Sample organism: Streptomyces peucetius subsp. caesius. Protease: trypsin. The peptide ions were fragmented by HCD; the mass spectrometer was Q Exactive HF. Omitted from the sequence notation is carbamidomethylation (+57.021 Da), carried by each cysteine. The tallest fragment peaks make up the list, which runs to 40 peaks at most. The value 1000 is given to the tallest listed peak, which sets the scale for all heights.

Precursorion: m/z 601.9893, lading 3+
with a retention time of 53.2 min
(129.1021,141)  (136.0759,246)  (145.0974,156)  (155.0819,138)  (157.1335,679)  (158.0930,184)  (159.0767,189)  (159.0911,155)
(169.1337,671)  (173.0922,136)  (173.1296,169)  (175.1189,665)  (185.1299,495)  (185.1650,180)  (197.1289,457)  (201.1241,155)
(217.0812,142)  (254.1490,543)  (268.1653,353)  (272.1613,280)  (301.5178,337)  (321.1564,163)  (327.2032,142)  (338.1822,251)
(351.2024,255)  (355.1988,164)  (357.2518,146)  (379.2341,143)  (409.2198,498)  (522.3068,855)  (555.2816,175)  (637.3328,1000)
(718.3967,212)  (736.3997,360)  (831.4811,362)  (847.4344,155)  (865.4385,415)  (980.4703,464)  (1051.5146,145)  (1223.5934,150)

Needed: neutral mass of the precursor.
Neutral mass = 3 × (m/z − 1.00728) = 1802.946 Da.

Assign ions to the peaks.
y1 +R 175.1189, y2 +Y 338.1822, y3 +A 409.2198, y4 +L 522.3068, y5 +D 637.3328, y6 +V 736.3997, y7 +E 865.4385, y8 +D 980.4703, y9 +A 1051.5146, y11 +AT 1223.5934, b2 +LA 185.1299, b3 +S 272.1613, y1-NH3 158.0930, y2-NH3 321.1564, y6-H2O 718.3967, y7-H2O 847.4344, b3-H2O 254.1490, a2 157.1335, internal-AT-CO 145.0974, internal-AT-H2O 155.0819, internal-AS 159.0767, internal-PV-CO 169.1337, internal-AT 173.0922, internal-SI-CO 173.1296, internal-PV 197.1289, internal-SI 201.1241, internal-PVA 268.1653, internal-PVATAD 555.2816, immonium Y 136.0759

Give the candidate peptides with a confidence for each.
{"LASIPVATADEVDLAYR": 0.99}

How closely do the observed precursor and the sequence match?
The calculated m/z comes out at 601.9878, for an error of +2.6 ppm.

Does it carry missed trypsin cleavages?
Missed sites: 0.